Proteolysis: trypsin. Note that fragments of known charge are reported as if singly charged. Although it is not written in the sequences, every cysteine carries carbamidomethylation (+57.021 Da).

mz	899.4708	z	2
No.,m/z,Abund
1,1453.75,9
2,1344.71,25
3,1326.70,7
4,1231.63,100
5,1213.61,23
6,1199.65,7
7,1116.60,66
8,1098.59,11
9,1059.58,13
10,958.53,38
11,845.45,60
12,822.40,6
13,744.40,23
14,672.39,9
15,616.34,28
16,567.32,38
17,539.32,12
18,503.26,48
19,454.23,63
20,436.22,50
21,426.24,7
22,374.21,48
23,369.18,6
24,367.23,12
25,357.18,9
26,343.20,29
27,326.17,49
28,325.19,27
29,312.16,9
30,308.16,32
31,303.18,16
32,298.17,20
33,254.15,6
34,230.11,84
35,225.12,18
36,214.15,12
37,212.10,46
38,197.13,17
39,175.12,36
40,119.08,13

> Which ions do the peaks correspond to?
175.12 -> y1+ +R; 303.18 -> y2+ +Q; 374.21 -> y3+ +A; 503.26 -> y4+ +E; 616.34 -> y5+ +I; 744.40 -> y6+ +Q; 845.45 -> y7+ +T; 958.53 -> y8+ +L; 1059.58 -> y9+ +T; 1116.60 -> y10+ +G; 1231.63 -> y11+ +D; 1344.71 -> y12+ +I; 225.12 -> b2+ +(pyro)-QL; 326.17 -> b3+ +T; 454.23 -> b4+ +Q; 567.32 -> b5+ +I; 1098.59 -> y10-H2O+; 1213.61 -> y11-H2O+; 1326.70 -> y12-H2O+; 308.16 -> b3-H2O+; 436.22 -> b4-H2O+; 822.40 -> b8-H2O+; 197.13 -> a2+; 298.17 -> a3+; 426.24 -> a4+; 539.32 -> a5+; 212.10 -> internal TQ-H2O; 230.11 -> internal TQ; 325.19 -> internal LTQ-H2O; 343.20 -> internal LTQ

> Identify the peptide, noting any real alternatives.
(pyro)-QLTQIDGTLTQIEAQR
Probability correct: 0.99